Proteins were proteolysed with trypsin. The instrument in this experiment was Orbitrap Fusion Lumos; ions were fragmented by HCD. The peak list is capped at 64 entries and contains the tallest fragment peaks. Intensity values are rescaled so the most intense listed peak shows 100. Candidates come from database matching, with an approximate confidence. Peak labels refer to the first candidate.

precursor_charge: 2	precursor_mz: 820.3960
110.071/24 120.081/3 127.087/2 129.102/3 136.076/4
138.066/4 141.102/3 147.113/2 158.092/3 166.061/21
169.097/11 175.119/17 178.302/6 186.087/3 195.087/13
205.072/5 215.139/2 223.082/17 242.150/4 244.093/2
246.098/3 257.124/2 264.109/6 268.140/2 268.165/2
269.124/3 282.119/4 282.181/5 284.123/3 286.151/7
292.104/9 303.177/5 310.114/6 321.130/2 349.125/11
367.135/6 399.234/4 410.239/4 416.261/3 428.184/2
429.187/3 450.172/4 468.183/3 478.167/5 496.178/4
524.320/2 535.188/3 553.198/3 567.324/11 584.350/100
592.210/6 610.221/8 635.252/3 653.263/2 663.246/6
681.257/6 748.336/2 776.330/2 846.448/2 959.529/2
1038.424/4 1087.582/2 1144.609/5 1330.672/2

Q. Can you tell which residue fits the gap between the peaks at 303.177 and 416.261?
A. Between the peaks lies a gap of 113.084, matching leucine or isoleucine (L/I), for which the residue mass is 113.084.

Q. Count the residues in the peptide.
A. Number of residues: 16.

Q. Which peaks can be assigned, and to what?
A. [(175.119, "y1 +R"), (303.177, "y2 +Q"), (416.261, "y3 +L"), (584.350, "y5 +PA"), (846.448, "y7 +FD"), (959.529, "y8 +L"), (1087.582, "y10 +GA"), (1144.609, "y11 +G"), (1330.672, "y13 +GE"), (166.061, "b1 +[+27.9949]-H"), (223.082, "b2 +G"), (310.114, "b3 +S"), (367.135, "b4 +G"), (496.178, "b5 +E"), (553.198, "b6 +G"), (610.221, "b7 +G"), (681.257, "b8 +A"), (158.092, "y1-NH3"), (286.151, "y2-NH3"), (399.234, "y3-NH3"), (567.324, "y5-NH3"), (205.072, "b2-H2O"), (292.104, "b3-H2O"), (349.125, "b4-H2O"), (478.167, "b5-H2O"), (535.188, "b6-H2O"), (592.210, "b7-H2O"), (663.246, "b8-H2O"), (776.330, "b9-H2O"), (1038.424, "b11-H2O"), (138.066, "a1"), (195.087, "a2"), (282.119, "a3"), (468.183, "a5"), (653.263, "a8"), (141.102, "int. PA-CO"), (169.097, "int. PA"), (186.087, "int. GGA"), (242.150, "int. LQ"), (244.093, "int. GEG"), (282.181, "int. PAL"), (284.123, "int. DPA"), (410.239, "int. PALQ"), (110.071, "imm. H"), (120.081, "imm. F")]

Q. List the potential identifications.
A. [+27.9949]-HGSGEGGALFDPALQR (prob. 0.90)

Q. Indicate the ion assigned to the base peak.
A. The identity of the m/z 584.350 peak is y5: the last 5 residues (PALQR), charge 1+.

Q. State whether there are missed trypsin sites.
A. No site was missed.

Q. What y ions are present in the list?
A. y1, y2, y3, y5, y7, y8, y10, y11 and y13.

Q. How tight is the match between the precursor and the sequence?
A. m/z calculated: 820.3948. Resulting error: +1.5 ppm.